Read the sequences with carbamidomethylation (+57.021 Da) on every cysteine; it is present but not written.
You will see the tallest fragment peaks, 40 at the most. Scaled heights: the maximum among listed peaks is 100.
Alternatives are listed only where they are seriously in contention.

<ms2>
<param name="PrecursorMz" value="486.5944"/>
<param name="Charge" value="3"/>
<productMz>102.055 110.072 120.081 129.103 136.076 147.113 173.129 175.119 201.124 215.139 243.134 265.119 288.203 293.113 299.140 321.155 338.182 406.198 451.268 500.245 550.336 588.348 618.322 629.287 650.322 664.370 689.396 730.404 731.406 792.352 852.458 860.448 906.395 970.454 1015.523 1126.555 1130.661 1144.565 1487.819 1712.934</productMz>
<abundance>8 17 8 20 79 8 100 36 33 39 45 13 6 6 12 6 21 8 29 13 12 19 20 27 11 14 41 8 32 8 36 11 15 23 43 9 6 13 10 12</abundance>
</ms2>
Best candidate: SIIEYYTTPSKR
Confidence: secure, 99%
Alternative assignments: none
PTMs: none
Molecular formula: C66H104N16O21
Calculated mass: 1456.7562 Da
Intensity explained: 60%
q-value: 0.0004
Species: Trypanosoma brucei
What each peak is: 102.055 = imm E, 136.076 = imm Y, 173.129 = a2, 175.119 = y1, 201.124 = b2, 215.139 = internal IE-28, 243.134 = internal IE, 265.119 = internal YT, 293.113 = internal EY, 406.198 = internal IEY, 588.348 = y5, 689.396 = y6, 852.458 = y7, 1015.523 = y8, 1126.555 = y9-18, 1144.565 = y9

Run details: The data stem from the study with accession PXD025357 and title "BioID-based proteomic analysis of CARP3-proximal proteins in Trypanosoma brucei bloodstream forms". The sample was prepared from Trypanosoma brucei. Recorded for this sample: material: cells; time: bloodstream form. Cleaved with trypsin. MS used: Q Exactive. Fragments with a clear isotope pattern were recalculated as singly charged ions.